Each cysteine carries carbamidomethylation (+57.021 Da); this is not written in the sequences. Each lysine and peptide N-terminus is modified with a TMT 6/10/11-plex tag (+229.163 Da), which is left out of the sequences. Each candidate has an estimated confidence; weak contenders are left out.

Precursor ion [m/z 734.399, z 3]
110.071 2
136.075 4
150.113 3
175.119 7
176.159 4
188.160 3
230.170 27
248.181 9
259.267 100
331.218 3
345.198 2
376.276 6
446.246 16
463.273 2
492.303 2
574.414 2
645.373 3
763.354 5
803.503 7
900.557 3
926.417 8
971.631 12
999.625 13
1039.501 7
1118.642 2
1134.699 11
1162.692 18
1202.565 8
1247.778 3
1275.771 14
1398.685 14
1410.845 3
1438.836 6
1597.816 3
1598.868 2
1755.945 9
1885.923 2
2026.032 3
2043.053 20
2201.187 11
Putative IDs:
1. TDKPVYLYCQNSVR (99%)
Mods: only the fixed ones; Calculated monoisotopic mass: 2200.1716 Da; Explained intensity: 56%; Protein's organism: Bacillus subtilis; Observed mass: 2200.175 Da; Stretches of unproven order: Q10-V13
Marked peaks: 136.075 = imm Y, 175.119 = y1, 230.170 = tag ion, 331.218 = b1, 446.246 = b2, 763.354 = y6, 803.503 = b3, 900.557 = b4, 926.417 = y7, 971.631 = a5, 999.625 = b5, 1039.501 = y8, 1134.699 = a6, 1162.692 = b6, 1202.565 = y9, 1247.778 = a7, 1275.771 = b7, 1398.685 = y11, 1410.845 = a8, 1438.836 = b8, 1598.868 = b9, 1755.945 = y12, 2201.187 = precursor

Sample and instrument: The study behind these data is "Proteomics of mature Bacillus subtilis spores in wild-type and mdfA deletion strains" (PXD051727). The sample derives from Bacillus subtilis PY79. Conditions of this sample: strain: PY79; material: mature spores; extract: high pH reversed-phase peptide fraction; fraction: 5. Protein cleavage by trypsin. What were the spectra measured on? Orbitrap Fusion.